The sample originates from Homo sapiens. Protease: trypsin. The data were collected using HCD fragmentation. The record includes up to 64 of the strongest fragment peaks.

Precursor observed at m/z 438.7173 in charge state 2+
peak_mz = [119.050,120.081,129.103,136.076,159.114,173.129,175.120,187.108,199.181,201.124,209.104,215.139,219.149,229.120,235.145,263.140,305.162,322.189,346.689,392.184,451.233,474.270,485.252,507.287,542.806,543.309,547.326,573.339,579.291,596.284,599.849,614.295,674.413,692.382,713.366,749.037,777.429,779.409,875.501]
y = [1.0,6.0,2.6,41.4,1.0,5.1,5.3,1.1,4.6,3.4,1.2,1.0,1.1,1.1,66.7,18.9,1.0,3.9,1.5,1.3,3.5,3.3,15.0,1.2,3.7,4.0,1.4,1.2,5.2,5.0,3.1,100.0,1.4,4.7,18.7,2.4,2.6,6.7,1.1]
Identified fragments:
  175.120 y1
  322.189 y2
  485.252 y3
  614.295 y4
  713.366 y5
  263.140 b2
  392.184 b3
  305.162 y2-NH3
  596.284 y4-H2O
  235.145 a2
  201.124 internal VE-CO
  229.120 internal VE
  120.081 immonium F
  136.076 immonium Y
Plausible peptides:
- YVEYFR - confident, 99%
Formula: C43H57N9O11
Protein match: Ran-binding protein 6 (RANBP6, O60518)
Protein positions: 910-915
Protein's organism: Homo sapiens
Order not shown by the fragments: none